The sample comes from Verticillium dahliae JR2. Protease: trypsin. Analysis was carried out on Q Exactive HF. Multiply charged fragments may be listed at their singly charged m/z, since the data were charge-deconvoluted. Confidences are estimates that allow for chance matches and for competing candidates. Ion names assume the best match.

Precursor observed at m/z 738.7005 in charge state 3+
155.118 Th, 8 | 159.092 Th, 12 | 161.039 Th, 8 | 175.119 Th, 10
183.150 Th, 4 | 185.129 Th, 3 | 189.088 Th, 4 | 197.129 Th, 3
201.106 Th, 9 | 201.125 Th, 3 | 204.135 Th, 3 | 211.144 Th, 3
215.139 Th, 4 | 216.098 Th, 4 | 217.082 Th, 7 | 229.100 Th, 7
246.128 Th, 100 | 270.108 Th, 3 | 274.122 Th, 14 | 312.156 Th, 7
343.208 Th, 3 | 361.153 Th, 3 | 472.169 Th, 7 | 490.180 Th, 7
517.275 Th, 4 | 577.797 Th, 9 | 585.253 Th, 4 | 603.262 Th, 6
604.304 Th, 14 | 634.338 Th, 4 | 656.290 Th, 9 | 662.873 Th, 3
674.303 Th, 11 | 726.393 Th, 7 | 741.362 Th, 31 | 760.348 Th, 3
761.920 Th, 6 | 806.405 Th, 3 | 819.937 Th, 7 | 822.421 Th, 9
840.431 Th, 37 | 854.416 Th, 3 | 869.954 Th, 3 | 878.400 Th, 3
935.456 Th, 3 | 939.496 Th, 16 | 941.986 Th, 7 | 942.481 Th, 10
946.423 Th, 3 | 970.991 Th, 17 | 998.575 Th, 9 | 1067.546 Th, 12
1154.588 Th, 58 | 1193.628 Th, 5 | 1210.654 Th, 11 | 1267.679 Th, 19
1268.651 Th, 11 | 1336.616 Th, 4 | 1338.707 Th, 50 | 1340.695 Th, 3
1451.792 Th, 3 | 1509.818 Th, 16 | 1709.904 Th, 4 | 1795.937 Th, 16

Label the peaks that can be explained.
{"y1 +R": 175.119, "y3 +PA": 343.208, "y5 +SS": 517.275, "y6 +S": 604.304, "y7 +H": 741.362, "y8 +V": 840.431, "y9 +V": 939.496, "y10 +Q": 1067.546, "y11 +S": 1154.588, "y11(2+)": 577.797, "y12 +I": 1267.679, "y12(2+)": 634.338, "y13 +A": 1338.707, "y14 +L": 1451.792, "y14(2+)": 726.393, "y15(2+) +A": 761.920, "y17(2+) +DT": 869.954, "y19(2+) +SD": 970.991, "b2 +C[Carbamidomethyl]I": 274.122, "b3 +S": 361.153, "y8-18": 822.421, "a2": 246.128, "internal AL": 185.129, "internal DT-28": 189.088, "internal IS": 201.125, "internal SQ": 216.098, "internal DT": 217.082}

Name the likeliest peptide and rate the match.
* C[Carbamidomethyl]ISDDTALAISQVVHSSSPAR (confidence 99%)

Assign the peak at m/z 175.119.
The annotation at m/z 175.119 is y1, which stands for the last residue (R), charge 1+.

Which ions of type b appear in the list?
b2 and b3.